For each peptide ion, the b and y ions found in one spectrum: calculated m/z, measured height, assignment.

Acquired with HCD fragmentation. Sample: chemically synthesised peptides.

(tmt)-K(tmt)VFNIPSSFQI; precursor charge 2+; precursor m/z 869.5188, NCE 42
132.102	5	y1
260.160	8	y2
530.850	76	b5(2+)
579.376	5	b6(2+)
587.428	78	b1
622.892	16	b7(2+)
666.408	5	b8(2+)
678.346	3	y6
686.497	27	b2
833.565	22	b3
947.608	100	b4
1060.692	19	b5

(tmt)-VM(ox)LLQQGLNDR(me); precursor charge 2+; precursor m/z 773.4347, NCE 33
189.135	100	y1
304.162	5	y2
329.239	67	b1
418.204	4	y3
476.274	19	b2
531.289	3	y4
588.310	16	y5
589.358	13	b3
702.442	20	b4
716.369	13	y6
830.501	14	b5
844.427	21	y7
957.511	18	y8
958.559	11	b6
1015.581	5	b7
1070.595	13	y9
1128.665	4	b8
1217.631	11	y10
1242.708	2	b9
1357.735	13	b10

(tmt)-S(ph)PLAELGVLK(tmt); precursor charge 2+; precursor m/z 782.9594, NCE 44
376.276	100	y1
397.169	57	b1
489.360	57	y2
588.428	16	y3
607.305	6	b3
645.450	48	y4
678.343	5	b4
758.534	25	y5
807.385	4	b5
887.576	10	y6
958.613	14	y7
1071.698	4	y8
1168.750	11	y9

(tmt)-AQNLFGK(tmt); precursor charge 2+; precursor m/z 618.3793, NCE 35
301.207	49	b1
376.276	100	y1
429.266	35	b2
433.297	58	y2
543.309	49	b3
580.366	51	y3
656.393	47	b4
693.450	23	y4
803.461	33	b5
807.493	25	y5
860.483	14	b6
935.551	23	y6

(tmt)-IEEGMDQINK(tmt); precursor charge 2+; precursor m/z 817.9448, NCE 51
343.254	100	b1
376.276	34	y1
472.297	94	b2
490.319	24	y2
601.339	48	b3
603.403	5	y3
658.361	46	b4
731.461	1	y4
789.401	10	b5
904.428	32	b6
1032.487	2	b7

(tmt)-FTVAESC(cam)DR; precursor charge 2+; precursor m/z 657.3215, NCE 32
175.119	100	y1
290.146	7	y2
377.239	45	b1
450.177	4	y3
478.286	32	b2
537.209	51	y4
577.355	37	b3
648.392	27	b4
666.251	9	y5
737.288	26	y6
777.434	63	b5
836.357	21	y7
864.466	23	b6
937.404	59	y8
1024.497	8	b7
1139.524	59	b8

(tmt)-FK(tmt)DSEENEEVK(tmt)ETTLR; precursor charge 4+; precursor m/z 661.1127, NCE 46
175.119	100	y1
288.203	10	y2
367.752	6	b2(2+)
377.239	17	b1
425.265	73	b3(2+)
468.781	11	b4(2+)
488.803	2	y6(2+)
490.298	31	y4
533.303	26	b5(2+)
538.337	8	y7(2+)
597.824	25	b6(2+)
602.859	6	y8(2+)
619.341	19	y5
654.845	31	b7(2+)
667.380	4	y9(2+)
675.037	2	b11(3+)
718.051	3	b12(3+)
719.367	23	b8(2+)
724.401	6	y10(2+)
783.888	22	b9(2+)
785.416	2	b14(3+)
788.923	3	y11(2+)
833.422	6	b10(2+)
849.523	6	b3
896.960	6	y13(2+)
976.599	5	y6
1065.598	3	b5
1075.667	4	y7
1204.710	2	y8
1308.684	2	b7